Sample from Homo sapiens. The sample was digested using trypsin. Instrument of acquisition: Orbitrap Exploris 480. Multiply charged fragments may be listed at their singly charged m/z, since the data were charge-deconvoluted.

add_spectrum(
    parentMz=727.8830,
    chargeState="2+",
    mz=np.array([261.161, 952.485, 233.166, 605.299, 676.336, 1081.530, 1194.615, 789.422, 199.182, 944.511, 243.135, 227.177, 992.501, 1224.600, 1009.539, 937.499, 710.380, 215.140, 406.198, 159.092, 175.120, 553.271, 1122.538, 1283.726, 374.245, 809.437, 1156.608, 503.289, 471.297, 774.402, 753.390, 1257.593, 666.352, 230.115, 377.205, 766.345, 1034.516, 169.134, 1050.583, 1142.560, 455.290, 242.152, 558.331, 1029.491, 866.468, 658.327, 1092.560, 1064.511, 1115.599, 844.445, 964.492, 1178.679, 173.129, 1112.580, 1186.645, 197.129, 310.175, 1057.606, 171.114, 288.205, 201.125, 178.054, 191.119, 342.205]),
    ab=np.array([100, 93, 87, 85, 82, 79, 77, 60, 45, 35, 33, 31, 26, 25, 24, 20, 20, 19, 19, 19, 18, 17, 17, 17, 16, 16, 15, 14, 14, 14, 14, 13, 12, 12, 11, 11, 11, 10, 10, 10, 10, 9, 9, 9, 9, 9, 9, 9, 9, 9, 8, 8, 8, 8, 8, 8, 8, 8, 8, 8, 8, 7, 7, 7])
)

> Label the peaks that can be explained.
377.21  y3
605.30  y5
676.34  y6
789.42  y7
952.49  y8
1081.53  y9
1194.62  y10
261.16  b2
374.25  b3
503.29  b4
666.35  b5
658.33  y6-H2O
1064.51  y9-NH3
233.17  a2
199.18  int(LL-CO)
215.14  int(LE-CO)
227.18  int(LL)
243.14  int(LE)
406.20  int(LEY)

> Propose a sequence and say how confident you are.
FLLEYIAPMTEK - firm

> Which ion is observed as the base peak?
It is b2 at m/z 261.161: the first 2 residues (FL), charge 1+.

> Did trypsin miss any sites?
No missed cleavages.

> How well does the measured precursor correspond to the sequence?
The m/z should be 727.8836 in theory, so the error is -0.9 ppm.

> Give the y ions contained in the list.
y3, y5, y6, y7, y8, y9 and y10.